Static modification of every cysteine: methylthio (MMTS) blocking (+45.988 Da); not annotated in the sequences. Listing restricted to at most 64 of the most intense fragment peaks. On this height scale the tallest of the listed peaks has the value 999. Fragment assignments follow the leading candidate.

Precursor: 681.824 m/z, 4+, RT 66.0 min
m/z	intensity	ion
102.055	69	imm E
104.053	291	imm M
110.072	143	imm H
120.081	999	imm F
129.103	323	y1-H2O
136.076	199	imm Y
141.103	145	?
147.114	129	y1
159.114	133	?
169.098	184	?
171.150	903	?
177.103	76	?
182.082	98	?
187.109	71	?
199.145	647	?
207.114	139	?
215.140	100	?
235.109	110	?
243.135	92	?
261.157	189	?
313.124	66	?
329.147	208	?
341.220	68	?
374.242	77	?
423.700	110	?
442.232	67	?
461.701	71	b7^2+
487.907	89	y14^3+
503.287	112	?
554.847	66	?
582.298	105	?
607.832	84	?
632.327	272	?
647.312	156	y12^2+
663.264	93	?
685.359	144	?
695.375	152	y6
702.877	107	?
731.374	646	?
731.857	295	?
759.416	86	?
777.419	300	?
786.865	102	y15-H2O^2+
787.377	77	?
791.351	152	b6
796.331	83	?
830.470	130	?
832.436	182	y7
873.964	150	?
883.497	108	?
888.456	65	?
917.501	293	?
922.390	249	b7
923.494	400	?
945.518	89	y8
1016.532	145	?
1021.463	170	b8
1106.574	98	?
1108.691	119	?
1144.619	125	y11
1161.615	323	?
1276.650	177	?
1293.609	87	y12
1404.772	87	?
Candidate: YTHQFNMVIEPACGAALHLGYNTK (confidence 0.90)
Modified residues: only the fixed ones; Elemental formula: C121H182N32O34S3; Monoisotopic mass: 2723.2658 Da; Explained intensity: 32%; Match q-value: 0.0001; Observed mass: 2723.267 Da
Further peaks fit a co-eluting peptide: VVVNDIKDPFSVVEEINK, 3+, precursor 682.04. Ions: b2 199.145; y2 261.157; y3 374.242; y4 503.287; y5 632.327; y7 830.470; b8 883.497; y8 917.501; y10 1161.615; y11 1276.650

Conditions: Sample origin: Saccharomyces cerevisiae. Sample details: material: mitochondria; method: Orbitrap Exploris 480, DDA positive mode. Digestion enzyme: trypsin.